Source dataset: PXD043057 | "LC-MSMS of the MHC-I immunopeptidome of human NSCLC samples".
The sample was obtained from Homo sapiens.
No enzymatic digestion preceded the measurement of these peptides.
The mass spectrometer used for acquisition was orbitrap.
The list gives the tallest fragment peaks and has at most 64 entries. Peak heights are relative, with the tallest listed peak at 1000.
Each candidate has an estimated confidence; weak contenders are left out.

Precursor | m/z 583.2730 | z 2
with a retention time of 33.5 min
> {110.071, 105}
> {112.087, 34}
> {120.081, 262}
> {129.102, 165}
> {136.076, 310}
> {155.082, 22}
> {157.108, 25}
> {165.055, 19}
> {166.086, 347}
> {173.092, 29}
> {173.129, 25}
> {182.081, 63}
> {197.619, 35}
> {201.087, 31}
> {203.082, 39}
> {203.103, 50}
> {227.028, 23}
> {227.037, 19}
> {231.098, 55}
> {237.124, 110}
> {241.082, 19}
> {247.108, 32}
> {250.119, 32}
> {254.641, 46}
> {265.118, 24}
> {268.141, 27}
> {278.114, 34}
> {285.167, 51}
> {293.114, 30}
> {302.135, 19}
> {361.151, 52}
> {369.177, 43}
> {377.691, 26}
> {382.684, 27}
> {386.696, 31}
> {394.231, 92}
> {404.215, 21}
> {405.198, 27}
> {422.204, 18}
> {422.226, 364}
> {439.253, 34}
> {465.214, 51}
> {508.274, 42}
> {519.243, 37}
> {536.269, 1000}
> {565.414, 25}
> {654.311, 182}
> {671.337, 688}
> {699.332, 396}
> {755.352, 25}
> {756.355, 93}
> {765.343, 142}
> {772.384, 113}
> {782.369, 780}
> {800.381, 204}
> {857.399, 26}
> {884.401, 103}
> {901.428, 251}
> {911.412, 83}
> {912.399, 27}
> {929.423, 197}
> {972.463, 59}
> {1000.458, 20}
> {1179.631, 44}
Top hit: RQHNYTEAF
Probability: 0.99
Mods: none | Calculated mass: 1164.5312 Da | Precursor error: +0.2 ppm | Share of listed intensity explained: 81% | Bonds covered: 7 of 8 | Source protein: Muskelin (MKLN1, Q9UL63) | Residues: 185-193 | Neutral mass: 1164.531 Da | Order not shown by the fragments: R1-Q2
Peak assignments:
> {110.071, 105} = imm H
> {112.087, 34} = imm R-NH3
> {120.081, 262} = imm F
> {129.102, 165} = ?
> {136.076, 310} = imm Y
> {155.082, 22} = ?
> {157.108, 25} = ?
> {165.055, 19} = ?
> {166.086, 347} = y(1)
> {173.092, 29} = int(EA-CO)
> {173.129, 25} = ?
> {182.081, 63} = ?
> {197.619, 35} = ?
> {201.087, 31} = int(EA)
> {203.082, 39} = ?
> {203.103, 50} = int(TE-CO)
> {227.028, 23} = ?
> {227.037, 19} = ?
> {231.098, 55} = int(TE)
> {237.124, 110} = y(2)
> {241.082, 19} = ?
> {247.108, 32} = int(YT-H2O)
> {250.119, 32} = int(NY-CO)
> {254.641, 46} = ?
> {265.118, 24} = int(YT)
> {268.141, 27} = b(2)-NH3
> {278.114, 34} = int(NY)
> {285.167, 51} = b(2)
> {293.114, 30} = ?
> {302.135, 19} = int(TEA)
> {361.151, 52} = ?
> {369.177, 43} = ?
> {377.691, 26} = ?
> {382.684, 27} = ?
> {386.696, 31} = ?
> {394.231, 92} = a(3)
> {404.215, 21} = b(3)-H2O
> {405.198, 27} = b(3)-NH3
> {422.204, 18} = ?
> {422.226, 364} = b(3)
> {439.253, 34} = ?
> {465.214, 51} = b(7)²⁺
> {508.274, 42} = a(4)
> {519.243, 37} = b(4)-NH3
> {536.269, 1000} = b(4)
> {565.414, 25} = ?
> {654.311, 182} = ?
> {671.337, 688} = a(5)
> {699.332, 396} = b(5)
> {755.352, 25} = ?
> {756.355, 93} = ?
> {765.343, 142} = ?
> {772.384, 113} = a(6)
> {782.369, 780} = b(6)-H2O
> {800.381, 204} = b(6)
> {857.399, 26} = ?
> {884.401, 103} = ?
> {901.428, 251} = a(7)
> {911.412, 83} = b(7)-H2O
> {912.399, 27} = b(7)-NH3
> {929.423, 197} = b(7)
> {972.463, 59} = a(8)
> {1000.458, 20} = b(8)
> {1179.631, 44} = ?